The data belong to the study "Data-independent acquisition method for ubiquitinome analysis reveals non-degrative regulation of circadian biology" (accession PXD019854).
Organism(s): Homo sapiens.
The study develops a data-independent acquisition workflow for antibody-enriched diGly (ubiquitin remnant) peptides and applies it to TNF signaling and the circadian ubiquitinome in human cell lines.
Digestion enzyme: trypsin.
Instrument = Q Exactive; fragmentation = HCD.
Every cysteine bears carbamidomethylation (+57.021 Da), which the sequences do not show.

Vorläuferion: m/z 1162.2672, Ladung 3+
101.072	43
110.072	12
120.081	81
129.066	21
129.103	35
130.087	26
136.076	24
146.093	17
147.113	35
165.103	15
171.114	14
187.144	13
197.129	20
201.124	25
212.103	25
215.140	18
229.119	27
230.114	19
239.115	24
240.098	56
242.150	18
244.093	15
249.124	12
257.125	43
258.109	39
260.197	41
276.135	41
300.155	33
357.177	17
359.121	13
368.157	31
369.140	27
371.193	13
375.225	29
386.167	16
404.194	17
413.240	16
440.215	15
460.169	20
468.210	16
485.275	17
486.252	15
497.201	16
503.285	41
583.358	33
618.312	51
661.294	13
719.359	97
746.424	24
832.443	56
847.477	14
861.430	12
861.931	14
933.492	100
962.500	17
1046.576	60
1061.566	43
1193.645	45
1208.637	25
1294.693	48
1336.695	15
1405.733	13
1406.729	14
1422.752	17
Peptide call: LGLGK(+114.04)YTDVFQQQEIDLQTFLTLTDQDLK (99%)
Mods: a diglycine remnant of ubiquitin on K5 | Chemical formula: C156H246N38O52 | Theoretical neutral mass: 3483.7773 Da | Organism: Homo sapiens | Residues the ladder does not order: L1-G2, L3-K5, Q12-E14, I15-L17
What each peak is:
ion	m/z
imm Q	101.072
imm F	120.081
y1-H2O	129.103
y1-NH3	130.087
imm Y	136.076
y1	147.113
b2	171.114
internal LT-CO	187.144
internal LT-H2O	197.129
internal ID-CO	201.124
internal QT-H2O	212.103
internal LT	215.140
internal ID	229.119
internal QT	230.114
internal QE-H2O	240.098
internal LQ	242.150
internal DQ	244.093
internal TF	249.124
internal QQ	257.125
internal QE	258.109
y2	260.197
internal FQ	276.135
internal DLQ	357.177
internal DQD	359.121
internal QQE-H2O	368.157
internal QEI	371.193
y3	375.225
internal QQE	386.167
internal FQQ	404.194
internal TDQD	460.169
y4-H2O	485.275
y4	503.285
b5	583.358
y5	618.312
y6	719.359
b6	746.424
y7	832.443
b7	847.477
b14^2	861.430
b14^2 iso1	861.931
y8	933.492
b8	962.500
y9	1046.576
b9	1061.566
y10	1193.645
b10	1208.637
y11	1294.693
b11	1336.695
y12-NH3	1405.733
y12-NH3 iso1	1406.729
y12	1422.752